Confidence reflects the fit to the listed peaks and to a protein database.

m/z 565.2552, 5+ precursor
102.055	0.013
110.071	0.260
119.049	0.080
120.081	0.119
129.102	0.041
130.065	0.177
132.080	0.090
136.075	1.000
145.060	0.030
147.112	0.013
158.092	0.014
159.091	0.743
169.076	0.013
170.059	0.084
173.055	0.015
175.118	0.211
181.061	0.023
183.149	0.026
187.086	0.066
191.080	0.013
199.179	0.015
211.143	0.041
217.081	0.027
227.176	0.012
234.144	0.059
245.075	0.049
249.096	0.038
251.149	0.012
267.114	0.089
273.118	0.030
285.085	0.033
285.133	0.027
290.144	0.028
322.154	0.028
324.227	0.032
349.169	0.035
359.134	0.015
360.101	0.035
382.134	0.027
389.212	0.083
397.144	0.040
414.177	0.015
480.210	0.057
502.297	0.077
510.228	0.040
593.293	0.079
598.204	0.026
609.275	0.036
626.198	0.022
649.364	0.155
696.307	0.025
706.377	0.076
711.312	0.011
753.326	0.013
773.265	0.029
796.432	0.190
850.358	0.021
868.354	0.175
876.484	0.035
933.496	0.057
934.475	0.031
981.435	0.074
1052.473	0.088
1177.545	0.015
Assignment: DGWLHSGDIAYWDEDEHFFIVDR [tentative, 50%] or DGWLHSGDLAYWDEDEHFFIVDR [tentative, 50%]
Annotated peaks (first sequence): {"Imm-E": 102.055, "Imm-H": 110.071, "Imm-F": 120.081, "Imm-Y": 136.075, "a2": 145.060, "y1-NH3": 158.092, "Imm-W": 159.091, "b2": 173.055, "y1": 175.118, "internal DE-CO": 217.081, "internal DE": 245.075, "internal LH": 251.149, "y2-NH3": 273.118, "internal HF": 285.133, "y2": 290.144, "b3": 359.134, "internal DED": 360.101, "internal DEH": 382.134, "y3": 389.212, "internal HSGD": 397.144, "internal EHF": 414.177, "y4": 502.297, "b5": 609.275, "y5": 649.364, "b6": 696.307, "y11²⁺": 711.312, "b7": 753.326, "y6": 796.432, "b8": 868.354, "y7": 933.496, "b9": 981.435, "b10": 1052.473}

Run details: Digestion: trypsin. Instrument used: Q Exactive. Fragmentation used: HCD.